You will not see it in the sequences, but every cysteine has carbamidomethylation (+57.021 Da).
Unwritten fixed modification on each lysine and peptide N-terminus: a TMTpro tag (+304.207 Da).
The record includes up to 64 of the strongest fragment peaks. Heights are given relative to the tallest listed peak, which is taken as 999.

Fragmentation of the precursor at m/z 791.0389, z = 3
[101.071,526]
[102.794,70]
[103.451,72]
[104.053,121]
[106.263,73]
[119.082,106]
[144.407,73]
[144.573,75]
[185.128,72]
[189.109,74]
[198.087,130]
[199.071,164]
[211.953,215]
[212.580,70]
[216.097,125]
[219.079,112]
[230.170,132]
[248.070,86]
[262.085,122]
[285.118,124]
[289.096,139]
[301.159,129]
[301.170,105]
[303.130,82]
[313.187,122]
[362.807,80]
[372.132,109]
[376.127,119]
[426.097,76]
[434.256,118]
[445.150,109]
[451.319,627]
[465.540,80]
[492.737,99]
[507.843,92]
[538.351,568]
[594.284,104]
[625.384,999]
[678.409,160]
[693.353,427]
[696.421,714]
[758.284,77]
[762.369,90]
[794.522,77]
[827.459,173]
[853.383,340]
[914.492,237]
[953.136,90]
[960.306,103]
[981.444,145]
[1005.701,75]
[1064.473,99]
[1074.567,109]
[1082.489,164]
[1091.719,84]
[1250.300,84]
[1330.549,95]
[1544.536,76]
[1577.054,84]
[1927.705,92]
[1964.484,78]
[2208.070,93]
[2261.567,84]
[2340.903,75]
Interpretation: ECVCQTCSQSMASSK, near certain
Modifications: only the fixed ones
Molecular formula: C81[13C]14H161N23[15N]4O34S4
Share of listed intensity explained: 64%
Bond coverage: 12 of 14
Organism: Homo sapiens
Observed mass: 2370.095 Da
Stretches of unproven order: C7-Q9
Peak labels: 451.32 [y1] | 538.35 [y2] | 625.38 [y3] | 696.42 [y4] | 827.46 [y5] | 914.49 [y6] | 434.26 [b1] | 594.28 [b2] | 693.35 [b3] | 853.38 [b4] | 981.44 [b5] | 1082.49 [b6] | 678.41 [y4-18] | 1064.47 [b6-18] | 198.09 [internal SQ-18] | 216.10 [internal SQ] | 219.08 [internal SM] | 248.07 [internal CS] | 262.09 [internal TC] | 285.12 [internal SQS-18] | 289.10 [internal CQ] | 303.13 [internal SQS] | 376.13 [internal CSQ] | 101.07 [Q immonium] | 104.05 [M immonium]

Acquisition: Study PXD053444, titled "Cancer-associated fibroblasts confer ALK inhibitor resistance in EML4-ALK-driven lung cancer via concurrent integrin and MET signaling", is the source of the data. Species of origin: Homo sapiens. Sample details: run type: fraction series; extract: whole proteome (no phospho-enrichment); tmt channels: vehicle (DMSO) or ALK inhibitor (AL1), monoculture or coculture with fibroblasts, 4 replicates each; fraction: 11. Peptides were generated by digestion with trypsin. Fragmentation: HCD; instrument: Q Exactive.